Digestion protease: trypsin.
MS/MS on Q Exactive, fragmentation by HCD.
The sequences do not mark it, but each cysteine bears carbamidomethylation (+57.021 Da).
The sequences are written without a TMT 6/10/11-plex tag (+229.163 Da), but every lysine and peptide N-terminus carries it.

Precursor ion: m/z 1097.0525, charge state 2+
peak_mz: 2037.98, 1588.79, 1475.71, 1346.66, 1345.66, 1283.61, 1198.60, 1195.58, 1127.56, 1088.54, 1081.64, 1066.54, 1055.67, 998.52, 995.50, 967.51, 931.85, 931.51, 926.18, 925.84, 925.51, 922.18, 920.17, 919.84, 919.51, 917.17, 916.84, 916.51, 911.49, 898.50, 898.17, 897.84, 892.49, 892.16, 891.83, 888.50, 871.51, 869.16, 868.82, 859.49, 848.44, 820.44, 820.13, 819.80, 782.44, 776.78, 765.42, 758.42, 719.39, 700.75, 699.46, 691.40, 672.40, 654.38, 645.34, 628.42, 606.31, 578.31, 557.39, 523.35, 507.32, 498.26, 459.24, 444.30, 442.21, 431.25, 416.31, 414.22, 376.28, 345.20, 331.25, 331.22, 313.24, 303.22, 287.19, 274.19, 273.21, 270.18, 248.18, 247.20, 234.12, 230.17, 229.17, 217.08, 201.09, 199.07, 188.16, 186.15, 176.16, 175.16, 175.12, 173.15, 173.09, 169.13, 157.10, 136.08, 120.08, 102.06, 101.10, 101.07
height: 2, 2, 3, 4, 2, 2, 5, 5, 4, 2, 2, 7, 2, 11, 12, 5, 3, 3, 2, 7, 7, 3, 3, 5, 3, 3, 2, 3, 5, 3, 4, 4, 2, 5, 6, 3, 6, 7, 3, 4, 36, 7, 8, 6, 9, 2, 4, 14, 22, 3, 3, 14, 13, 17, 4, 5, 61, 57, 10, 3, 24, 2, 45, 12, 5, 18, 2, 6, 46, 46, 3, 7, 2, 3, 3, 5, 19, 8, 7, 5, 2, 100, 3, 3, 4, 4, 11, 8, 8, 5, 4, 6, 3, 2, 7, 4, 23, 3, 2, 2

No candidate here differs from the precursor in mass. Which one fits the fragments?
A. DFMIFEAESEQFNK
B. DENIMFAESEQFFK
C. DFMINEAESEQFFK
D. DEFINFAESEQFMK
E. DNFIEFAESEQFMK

The answer is DNFIEFAESEQFMK, option E.

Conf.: 0.99
Identified fragments: y1+ = 376.28, y2+ = 507.32, y3+ = 654.38, y4+ = 782.44, y5+ = 911.49, y6+ = 998.52, y7+ = 1127.56, y8+ = 1198.60, y9+ = 1345.66, b1+ = 345.20, b2+ = 459.24, b3+ = 606.31, b4+ = 719.39, b5+ = 848.44, b6+ = 995.50, b7+ = 1066.54, b8+ = 1195.58, y4-NH3+ = 765.42, b2-NH3+ = 442.21, a2+ = 431.25, a3+ = 578.31, a4+ = 691.40, a5+ = 820.44, a6+ = 967.51, p-NH3++ = 1088.54, internal-AE-CO = 173.09, internal-ES-H2O = 199.07, internal-AE = 201.09, internal-ES = 217.08, immonium Q = 101.07, immonium E = 102.06, immonium F = 120.08, whole tag = 230.17